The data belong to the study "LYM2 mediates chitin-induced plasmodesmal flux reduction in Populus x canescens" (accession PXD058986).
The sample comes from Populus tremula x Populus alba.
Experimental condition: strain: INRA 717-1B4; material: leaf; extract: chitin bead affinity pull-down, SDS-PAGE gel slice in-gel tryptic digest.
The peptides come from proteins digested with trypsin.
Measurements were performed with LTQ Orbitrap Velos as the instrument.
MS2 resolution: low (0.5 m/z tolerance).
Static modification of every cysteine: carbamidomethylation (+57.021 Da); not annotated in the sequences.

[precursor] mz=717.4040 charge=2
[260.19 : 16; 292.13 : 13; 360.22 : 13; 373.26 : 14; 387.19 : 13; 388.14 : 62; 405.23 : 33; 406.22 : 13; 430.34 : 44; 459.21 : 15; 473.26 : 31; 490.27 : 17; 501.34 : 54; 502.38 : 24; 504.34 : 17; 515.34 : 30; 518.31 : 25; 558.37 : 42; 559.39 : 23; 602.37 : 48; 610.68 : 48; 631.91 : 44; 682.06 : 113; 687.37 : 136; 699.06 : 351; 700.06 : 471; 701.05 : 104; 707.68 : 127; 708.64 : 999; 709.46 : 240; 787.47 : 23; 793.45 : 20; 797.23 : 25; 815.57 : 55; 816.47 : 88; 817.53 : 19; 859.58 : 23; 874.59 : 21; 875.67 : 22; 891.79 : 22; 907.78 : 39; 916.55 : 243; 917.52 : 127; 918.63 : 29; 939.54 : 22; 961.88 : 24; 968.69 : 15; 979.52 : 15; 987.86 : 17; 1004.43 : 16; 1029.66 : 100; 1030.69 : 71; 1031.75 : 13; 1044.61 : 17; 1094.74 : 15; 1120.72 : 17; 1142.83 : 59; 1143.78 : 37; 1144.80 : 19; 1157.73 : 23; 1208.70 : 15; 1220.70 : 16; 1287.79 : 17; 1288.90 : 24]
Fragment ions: {"260.19": "y(2)", "388.14": "b(3)-NH3", "405.23": "b(3)", "430.34": "y(4)", "501.34": "b(4)-NH3", "502.38": "b(4)-NH3 13C", "515.34": "y(9)++", "518.31": "b(4)", "558.37": "y(5)", "602.37": "b(5)-NH3", "687.37": "y(6)", "708.64": "precursor-H2O++", "815.57": "y(7)", "859.58": "b(7)-NH3", "916.55": "y(8)", "917.52": "y(8) 13C", "1029.66": "y(9)", "1030.69": "y(9) 13C", "1142.83": "y(10)", "1143.78": "y(10) 13C", "1157.73": "b(10)-NH3"}
Candidate: QYIITQEQGLLK (prob. 0.99)
PTMs: none
Chemical formula: C65H108N16O20
Calculated monoisotopic mass: 1432.7926 Da
Matched intensity: 50%
Bond coverage: 8 of 11
Stretches of unproven order: Q1-Y2, G9-L10, L11-K12